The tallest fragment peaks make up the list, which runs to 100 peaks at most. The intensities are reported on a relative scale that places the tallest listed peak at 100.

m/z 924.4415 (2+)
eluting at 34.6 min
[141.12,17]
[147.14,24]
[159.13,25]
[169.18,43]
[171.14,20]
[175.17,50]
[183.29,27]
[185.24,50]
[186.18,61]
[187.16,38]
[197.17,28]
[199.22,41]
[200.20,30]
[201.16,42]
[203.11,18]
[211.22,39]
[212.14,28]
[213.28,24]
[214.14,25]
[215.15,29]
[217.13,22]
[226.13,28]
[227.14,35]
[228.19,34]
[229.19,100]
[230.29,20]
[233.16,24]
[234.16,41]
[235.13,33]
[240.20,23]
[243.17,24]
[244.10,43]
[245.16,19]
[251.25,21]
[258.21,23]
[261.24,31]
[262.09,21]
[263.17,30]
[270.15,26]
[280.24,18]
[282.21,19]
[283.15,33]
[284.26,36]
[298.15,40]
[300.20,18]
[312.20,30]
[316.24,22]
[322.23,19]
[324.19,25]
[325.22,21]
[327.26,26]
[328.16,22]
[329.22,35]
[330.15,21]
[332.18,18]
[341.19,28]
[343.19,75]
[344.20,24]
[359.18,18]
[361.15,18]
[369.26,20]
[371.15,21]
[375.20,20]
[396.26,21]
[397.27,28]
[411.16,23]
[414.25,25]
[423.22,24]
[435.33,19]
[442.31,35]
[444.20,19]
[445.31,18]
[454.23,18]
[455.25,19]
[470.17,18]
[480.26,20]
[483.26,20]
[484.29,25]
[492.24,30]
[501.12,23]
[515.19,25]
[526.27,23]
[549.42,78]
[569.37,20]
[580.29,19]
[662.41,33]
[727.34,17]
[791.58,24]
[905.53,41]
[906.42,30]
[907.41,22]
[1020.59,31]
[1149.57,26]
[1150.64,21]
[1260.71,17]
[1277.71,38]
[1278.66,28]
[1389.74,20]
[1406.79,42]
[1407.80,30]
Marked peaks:
229.19 b2
549.42 y5
343.19 b3
175.17 y1
1406.79 y12
201.16 a2
905.53 y8
211.22 b2-H2O
1277.71 y11
442.31 b4
662.41 y6
1020.59 y9
1407.80 y12 isotope
906.42 y8 isotope
492.24 y4
1278.66 y11 isotope
1149.57 y10
414.25 a4
791.58 y7
1150.64 y10 isotope
322.23 y2
435.33 y3
Best hit: VENVEQEDNEIGGIFR (0.99)
Mods: none; Chemical formula: C78H122N22O30; Precursor error: -0.7 ppm; Matched intensity: 30%; Protein: Ribosome biogenesis protein BMS1 homolog (LOC414048, A0A7M7H0V1); Residues: 654-669; Observed mass: 1846.868 Da

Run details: Origin (species): Apis mellifera. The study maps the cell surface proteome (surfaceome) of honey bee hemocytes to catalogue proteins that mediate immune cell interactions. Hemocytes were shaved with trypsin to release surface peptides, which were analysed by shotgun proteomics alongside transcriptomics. Sample details: material: hemocytes; extract: cell-surface tryptic shaving peptides. The protease here was trypsin. Measured on Orbitrap Exploris 240 (HCD). Fragment m/z values are accurate only to about 0.5.